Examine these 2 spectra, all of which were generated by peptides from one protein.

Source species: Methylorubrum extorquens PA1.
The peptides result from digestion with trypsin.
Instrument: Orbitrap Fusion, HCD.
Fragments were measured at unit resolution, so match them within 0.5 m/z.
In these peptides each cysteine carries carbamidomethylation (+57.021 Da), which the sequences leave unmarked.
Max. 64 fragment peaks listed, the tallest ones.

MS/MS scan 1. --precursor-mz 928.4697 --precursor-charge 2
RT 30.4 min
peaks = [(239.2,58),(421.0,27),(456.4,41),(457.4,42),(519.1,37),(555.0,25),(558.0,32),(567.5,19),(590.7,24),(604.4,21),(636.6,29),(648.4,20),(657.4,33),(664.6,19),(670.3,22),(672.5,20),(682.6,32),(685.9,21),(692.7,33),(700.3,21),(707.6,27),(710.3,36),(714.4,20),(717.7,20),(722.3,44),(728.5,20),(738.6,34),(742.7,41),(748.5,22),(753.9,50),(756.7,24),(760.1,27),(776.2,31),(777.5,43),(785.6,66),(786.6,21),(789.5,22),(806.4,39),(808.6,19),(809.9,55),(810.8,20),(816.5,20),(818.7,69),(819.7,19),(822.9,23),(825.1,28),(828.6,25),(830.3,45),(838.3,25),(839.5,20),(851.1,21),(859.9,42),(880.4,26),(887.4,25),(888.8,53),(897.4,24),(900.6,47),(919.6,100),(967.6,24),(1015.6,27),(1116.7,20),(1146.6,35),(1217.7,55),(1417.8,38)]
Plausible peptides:
  HTTVSIAMDDKPSQAVR, probability 99%
Peak labels: b2 239.2; y6 657.4; b7 710.3; y7 785.6; y7 isotope 786.6; y16-H2O²⁺ 851.1; y16²⁺ 859.9; y8 900.6; p-H2O²⁺ 919.6; y9 1015.6; y10 1146.6; y11 1217.7; y13 1417.8

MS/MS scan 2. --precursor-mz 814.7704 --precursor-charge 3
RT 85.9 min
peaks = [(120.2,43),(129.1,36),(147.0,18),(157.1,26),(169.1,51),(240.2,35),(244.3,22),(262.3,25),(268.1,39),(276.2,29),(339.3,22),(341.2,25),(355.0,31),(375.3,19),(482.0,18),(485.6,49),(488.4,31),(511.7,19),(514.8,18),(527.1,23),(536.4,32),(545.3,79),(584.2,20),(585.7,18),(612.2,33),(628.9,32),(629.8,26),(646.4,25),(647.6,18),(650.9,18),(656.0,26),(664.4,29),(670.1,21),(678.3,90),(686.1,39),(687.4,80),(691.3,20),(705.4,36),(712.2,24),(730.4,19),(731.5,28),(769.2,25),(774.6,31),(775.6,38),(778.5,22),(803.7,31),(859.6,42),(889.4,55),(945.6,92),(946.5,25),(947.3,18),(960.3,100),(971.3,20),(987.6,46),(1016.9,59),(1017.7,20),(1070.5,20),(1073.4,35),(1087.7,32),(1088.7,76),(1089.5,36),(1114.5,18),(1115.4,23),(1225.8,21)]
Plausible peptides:
  TIRDMLEQTPAVAAGLETGLVEK, probability 99%
Peak labels: y1-H2O 129.1; y2 276.2; y3 375.3; y4 488.4; y5 or b9²⁺ 545.3; b11²⁺ 628.9; y6 646.4; y14²⁺ or b12²⁺ 678.3; b6 730.4; b15-H2O²⁺ 769.2; y7 775.6; b7 859.6; y9 945.6; y9 isotope 946.5; b8 987.6; y10 1016.9; y10 isotope 1017.7; y11 1087.7; b9 1088.7; b9 isotope 1089.5

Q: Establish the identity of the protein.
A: Phosphate acyltransferase (plsX, A0AAX3WL12).

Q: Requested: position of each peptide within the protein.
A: HTTVSIAMDDKPSQAVR (64-80), TIRDMLEQTPAVAAGLETGLVEK (330-352).

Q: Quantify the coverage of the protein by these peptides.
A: Of the 352 residues in the protein, the peptides cover 40, or 11%.